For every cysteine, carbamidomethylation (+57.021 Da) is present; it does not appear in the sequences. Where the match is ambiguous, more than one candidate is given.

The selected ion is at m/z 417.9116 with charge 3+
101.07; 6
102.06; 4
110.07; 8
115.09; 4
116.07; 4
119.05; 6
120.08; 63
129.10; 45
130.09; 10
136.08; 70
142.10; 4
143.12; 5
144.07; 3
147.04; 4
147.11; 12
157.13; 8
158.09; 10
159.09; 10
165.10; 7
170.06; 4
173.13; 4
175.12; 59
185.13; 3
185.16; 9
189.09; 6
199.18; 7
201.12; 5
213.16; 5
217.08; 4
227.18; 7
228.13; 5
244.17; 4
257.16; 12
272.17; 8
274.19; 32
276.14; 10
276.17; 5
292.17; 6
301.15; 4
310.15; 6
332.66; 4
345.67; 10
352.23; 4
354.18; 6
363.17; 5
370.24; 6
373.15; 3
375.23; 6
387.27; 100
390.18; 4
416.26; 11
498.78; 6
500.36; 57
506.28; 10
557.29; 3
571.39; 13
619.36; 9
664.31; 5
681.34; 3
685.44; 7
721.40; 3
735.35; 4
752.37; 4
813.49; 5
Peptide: YKFQNALLVR (confidence 99%)
Formula: C59H94N16O14
Error: -0.5 ppm
Explained intensity: 67%
Protein's organism: Homo sapiens
Precursor neutral mass: 1250.713 Da
Residues whose order the peaks leave open: Y1-K2
Peak annotations: 101.07 [Imm-Q], 120.08 [Imm-F], 136.08 [Imm-Y], 157.13 [int(AL-CO)], 158.09 [y1-NH3], 175.12 [y1], 185.13 [int(AL)], 185.16 [int(LV-CO)], 199.18 [int(LL-CO)], 213.16 [int(LV)], 227.18 [int(LL)], 257.16 [y2-NH3], 274.19 [y2], 276.14 [int(FQ)], 276.17 [int(KF)], 292.17 [b2], 332.66 [b5-NH3++], 370.24 [y3-NH3], 387.27 [y3], 390.18 [int(FQN)], 500.36 [y4], 571.39 [y5], 664.31 [b5-NH3], 681.34 [b5], 685.44 [y6], 735.35 [b6-NH3], 752.37 [b6], 813.49 [y7]

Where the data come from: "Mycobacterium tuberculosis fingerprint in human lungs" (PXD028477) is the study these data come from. The study covers Homo sapiens and Mycobacterium tuberculosis H37Rv. Experimental condition: material: exhaled breath condensate; extract: total protein, trypsin digest. Protein cleavage by trypsin. Measurements were performed with Q Exactive HF-X as the instrument.